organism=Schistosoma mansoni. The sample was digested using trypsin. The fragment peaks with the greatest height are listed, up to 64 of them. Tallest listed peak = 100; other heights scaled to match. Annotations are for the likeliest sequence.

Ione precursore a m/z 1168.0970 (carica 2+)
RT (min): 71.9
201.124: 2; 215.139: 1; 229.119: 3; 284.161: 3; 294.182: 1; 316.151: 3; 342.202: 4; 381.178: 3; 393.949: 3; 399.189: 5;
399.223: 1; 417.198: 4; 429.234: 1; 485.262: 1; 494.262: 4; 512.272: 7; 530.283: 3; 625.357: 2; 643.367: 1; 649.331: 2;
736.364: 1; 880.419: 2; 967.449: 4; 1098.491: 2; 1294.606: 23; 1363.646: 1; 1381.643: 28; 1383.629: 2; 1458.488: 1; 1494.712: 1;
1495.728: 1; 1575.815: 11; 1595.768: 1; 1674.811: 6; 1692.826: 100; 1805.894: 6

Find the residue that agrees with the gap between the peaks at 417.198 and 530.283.
The difference is 113.085, which corresponds to leucine or isoleucine (L/I), residue mass 113.084.

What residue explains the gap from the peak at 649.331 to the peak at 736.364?
The step is 87.033; serine (S) has residue mass 87.032 and matches it.

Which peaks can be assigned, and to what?
649.33 y5; 736.36 y6; 880.42 y8; 967.45 y9; 1098.49 y10; 1294.61 y12; 1381.64 y13; 1494.71 y14; 1595.77 y15; 1692.83 y16; 1805.89 y17; 417.20 b4; 530.28 b5; 643.37 b6; 1363.65 y13-H2O; 1674.81 y16-H2O; 284.16 b3-H2O; 399.19 b4-H2O; 512.27 b5-H2O; 625.36 b6-H2O; 201.12 SI internal; 215.14 TI internal; 229.12 ID internal; 316.15 SID internal; 342.20 IDL internal; 399.22 PTIS internal; 429.23 SIDL internal; 1495.73 y14 M+1

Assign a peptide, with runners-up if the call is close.
TSIDLLPTISPVMSGSSPEFTR
Match confidence: 0.99